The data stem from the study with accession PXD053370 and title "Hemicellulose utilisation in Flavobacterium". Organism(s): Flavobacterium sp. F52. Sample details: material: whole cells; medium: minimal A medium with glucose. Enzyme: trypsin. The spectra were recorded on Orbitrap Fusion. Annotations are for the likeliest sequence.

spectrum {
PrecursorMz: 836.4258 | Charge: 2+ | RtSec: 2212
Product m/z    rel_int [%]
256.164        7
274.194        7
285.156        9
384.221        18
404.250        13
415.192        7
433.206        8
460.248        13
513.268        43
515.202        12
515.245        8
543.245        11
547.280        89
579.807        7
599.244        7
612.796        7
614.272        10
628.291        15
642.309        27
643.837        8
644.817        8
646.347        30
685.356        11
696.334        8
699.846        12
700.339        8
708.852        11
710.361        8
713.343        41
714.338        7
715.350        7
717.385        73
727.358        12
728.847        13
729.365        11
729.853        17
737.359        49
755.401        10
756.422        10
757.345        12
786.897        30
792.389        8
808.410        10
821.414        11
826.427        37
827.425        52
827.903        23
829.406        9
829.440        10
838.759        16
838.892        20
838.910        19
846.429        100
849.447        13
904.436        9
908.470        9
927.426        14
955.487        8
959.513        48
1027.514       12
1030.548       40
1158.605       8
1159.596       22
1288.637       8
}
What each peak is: 256.16 [b3+], 285.16 [VGQ internal], 384.22 [b4+], 460.25 [y4+], 513.27 [b5+], 547.28 [y5+], 642.31 [b6+], 644.82 [y12++], 646.35 [y6+], 699.85 [y13-H2O++], 700.34 [y13-NH3++], 708.85 [y13++], 713.34 [b7+], 717.39 [y7+], 728.85 [y14-NH3++], 737.36 [y14++], 786.90 [y15++], 808.41 [b8-H2O+], 826.43 [b8+], 827.43 [precursor-H2O++], 827.90 [precursor-NH3++], 829.41 [y8-NH3+], 846.43 [y8+], 955.49 [b9+], 959.51 [y9+], 1030.55 [y10+], 1159.60 [y11+], 1288.64 [y12+]
ID: VVGQEEAIEAVSDAVR (near certain, 99%)
Modifications: none | Chemical formula: C70H118N20O27 | Calculated monoisotopic mass: 1670.8475 Da | Explained intensity: 69% | Bonds covered: 12 of 15